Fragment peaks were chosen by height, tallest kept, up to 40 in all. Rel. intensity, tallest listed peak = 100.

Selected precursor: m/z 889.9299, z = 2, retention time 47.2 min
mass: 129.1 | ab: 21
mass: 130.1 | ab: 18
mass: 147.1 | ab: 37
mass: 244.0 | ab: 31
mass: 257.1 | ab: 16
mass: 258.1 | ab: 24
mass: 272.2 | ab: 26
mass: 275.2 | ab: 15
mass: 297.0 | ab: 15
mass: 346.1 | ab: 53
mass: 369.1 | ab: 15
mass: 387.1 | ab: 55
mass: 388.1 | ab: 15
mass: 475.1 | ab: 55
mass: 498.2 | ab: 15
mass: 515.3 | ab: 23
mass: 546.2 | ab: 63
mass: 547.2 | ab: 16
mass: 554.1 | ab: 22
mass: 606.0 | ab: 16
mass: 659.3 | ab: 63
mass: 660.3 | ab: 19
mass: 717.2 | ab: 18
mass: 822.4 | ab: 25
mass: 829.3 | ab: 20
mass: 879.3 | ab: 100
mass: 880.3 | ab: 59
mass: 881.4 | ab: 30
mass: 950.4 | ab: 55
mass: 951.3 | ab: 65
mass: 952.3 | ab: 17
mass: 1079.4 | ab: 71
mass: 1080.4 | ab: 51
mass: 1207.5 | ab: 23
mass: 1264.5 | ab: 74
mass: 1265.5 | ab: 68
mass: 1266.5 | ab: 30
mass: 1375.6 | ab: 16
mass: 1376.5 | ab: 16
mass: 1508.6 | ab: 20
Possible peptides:
1. TGLDQGQEAGYLAEAQK 0.99
Mods: none; Formula: C75H119N21O29; Calculated monoisotopic mass: 1777.8483 Da; Mass error: -1.7 ppm; Backbone bonds with an ion: 14 of 16; Measured neutral mass: 1777.845 Da; Stretches of unproven order: T1-L3
Explained peaks: 129.1 -> y(1)-H2O; 147.1 -> y(1); 244.0 -> a(3); 257.1 -> y(2)-H2O; 258.1 -> y(2)-NH3; 272.2 -> b(3); 275.2 -> y(2); 346.1 -> y(3); 369.1 -> b(4)-H2O; 387.1 -> b(4); 388.1 -> b(4) isotope; 475.1 -> y(4); 498.2 -> b(5)-NH3; 515.3 -> b(5); 546.2 -> y(5); 547.2 -> y(5) isotope; 554.1 -> b(6)-H2O; 659.3 -> y(6); 660.3 -> y(6) isotope; 822.4 -> y(7); 829.3 -> b(8); 879.3 -> y(8); 880.3 -> y(8) isotope; 950.4 -> y(9); 1079.4 -> y(10); 1080.4 -> y(10) isotope; 1207.5 -> y(11); 1264.5 -> y(12); 1265.5 -> y(12) isotope; 1375.6 -> y(13)-NH3; 1376.5 -> y(13)-NH3 isotope

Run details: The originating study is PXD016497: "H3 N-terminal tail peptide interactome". Sample from Xenopus laevis. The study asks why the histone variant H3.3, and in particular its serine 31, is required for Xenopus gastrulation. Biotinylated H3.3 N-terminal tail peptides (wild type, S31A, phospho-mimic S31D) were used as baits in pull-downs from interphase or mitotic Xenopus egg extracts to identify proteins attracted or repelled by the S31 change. Sample conditions: material: egg extract; extract: biotinylated H3.3 N-terminal tail peptide pull-down, streptavidin beads. Digest: trypsin. MS instrument: Orbitrap Fusion | fragmentation: HCD. The fragment scans are low resolution (about ±0.5 m/z).